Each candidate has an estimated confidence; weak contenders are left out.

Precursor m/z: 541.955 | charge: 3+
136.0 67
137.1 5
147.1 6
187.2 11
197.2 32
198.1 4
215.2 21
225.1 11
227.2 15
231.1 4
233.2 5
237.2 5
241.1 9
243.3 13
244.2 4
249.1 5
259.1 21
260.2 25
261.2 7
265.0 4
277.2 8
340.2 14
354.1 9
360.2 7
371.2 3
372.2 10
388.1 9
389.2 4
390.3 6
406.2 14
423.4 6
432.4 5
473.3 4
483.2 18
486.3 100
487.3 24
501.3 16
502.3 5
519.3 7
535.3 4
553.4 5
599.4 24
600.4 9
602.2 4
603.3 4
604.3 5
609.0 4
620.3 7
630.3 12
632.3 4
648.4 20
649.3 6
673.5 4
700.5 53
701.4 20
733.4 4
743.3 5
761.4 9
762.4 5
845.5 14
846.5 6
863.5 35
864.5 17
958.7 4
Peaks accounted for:
147.1	y1
260.2	y2
486.3	y4
599.4	y5
700.5	y6
863.5	y7
432.4	y7++
501.3	b4
648.4	b5
761.4	b6
371.2	y3-H2O
845.5	y7-H2O
553.4	y9-H2O++
225.1	b2-H2O
354.1	b3-H2O
483.2	b4-H2O
630.3	b5-H2O
215.2	a2
473.3	a4
620.3	a5
136.0	imm Y
487.3	y4 isotope
502.3	b4 isotope
600.4	y5 isotope
649.3	b5 isotope
701.4	y6 isotope
762.4	b6 isotope
864.5	y7 isotope
Putative IDs:
1. EIEEFLYTLPEIK | 99%
Modified residues: none
Molecular formula: C77H118N14O24
Calculated mass: 1622.8443 Da
Cleavages seen: 8 of 12
Source protein: AMP-dependent synthetase and ligase (Ccel_1862, B8I367)
Protein positions: 454-466
Measured neutral mass: 1622.843 Da
Stretches of unproven order: E1-E4, P10-E11

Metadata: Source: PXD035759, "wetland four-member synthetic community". Experimental condition: organism: Ruminiclostridium cellulolyticum + Desulfovibrio vulgaris + Methanospirillum hungatei + Methanosaeta concilii; strain: H10 + Hildenborough + JF-1 + GP6; material: cells (quad-culture cell pellet); medium: modified VM medium with 10 g/L cellulose. The proteins were cleaved with trypsin. Spectra were recorded on LTQ Orbitrap Elite using HCD fragmentation. Fragment masses are of low resolution, good to about 0.5 m/z.